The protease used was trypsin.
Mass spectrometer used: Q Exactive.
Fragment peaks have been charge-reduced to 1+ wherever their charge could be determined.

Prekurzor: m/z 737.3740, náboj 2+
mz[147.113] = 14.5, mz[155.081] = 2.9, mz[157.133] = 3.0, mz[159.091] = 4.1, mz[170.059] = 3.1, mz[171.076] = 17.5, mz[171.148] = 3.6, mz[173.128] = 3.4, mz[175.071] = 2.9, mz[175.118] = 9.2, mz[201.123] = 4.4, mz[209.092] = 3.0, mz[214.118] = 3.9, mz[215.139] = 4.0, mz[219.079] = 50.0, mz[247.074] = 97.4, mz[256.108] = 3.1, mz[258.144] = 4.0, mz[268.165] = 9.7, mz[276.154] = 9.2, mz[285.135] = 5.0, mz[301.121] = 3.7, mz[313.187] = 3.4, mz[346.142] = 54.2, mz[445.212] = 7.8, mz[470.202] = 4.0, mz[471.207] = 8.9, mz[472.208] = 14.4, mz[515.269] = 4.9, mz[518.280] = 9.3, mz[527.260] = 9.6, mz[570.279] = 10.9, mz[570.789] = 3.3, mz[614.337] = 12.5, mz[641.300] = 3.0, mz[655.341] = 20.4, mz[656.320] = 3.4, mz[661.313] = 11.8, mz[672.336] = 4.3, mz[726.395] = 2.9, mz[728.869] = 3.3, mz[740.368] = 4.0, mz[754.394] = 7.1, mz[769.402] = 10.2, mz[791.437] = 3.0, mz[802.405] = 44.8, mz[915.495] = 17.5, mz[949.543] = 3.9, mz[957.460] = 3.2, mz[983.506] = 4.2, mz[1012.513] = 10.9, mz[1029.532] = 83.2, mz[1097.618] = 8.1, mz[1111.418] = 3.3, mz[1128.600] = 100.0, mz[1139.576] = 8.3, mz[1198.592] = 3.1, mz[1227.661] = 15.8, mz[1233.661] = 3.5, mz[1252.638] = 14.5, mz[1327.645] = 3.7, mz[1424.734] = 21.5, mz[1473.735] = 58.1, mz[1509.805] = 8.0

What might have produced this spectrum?
* DMVVNLFHELEK	confident, 99%

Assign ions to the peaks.
y1 147.113, int VN 214.118, a2 219.079, b2 247.074, y2-18 258.144, y2 276.154, int FH 285.135, int VVN 313.187, b3 346.142, b4 445.212, y8^2 515.269, y4 518.280, int LFHE 527.260, y10^2 614.337, y5 655.341, b6 672.336, y6 802.405, y7 915.495, y8-17 1012.513, y8 1029.532, y9 1128.600, b10 1198.592, y10 1227.661, prec 1473.735

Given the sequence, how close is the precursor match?
The calculated m/z is 737.3740, so the error is +0.1 ppm.

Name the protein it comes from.
Tuftelin-interacting protein 11 (TFIP11, Q9UBB9), residues 347 to 358.

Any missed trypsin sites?
None were missed.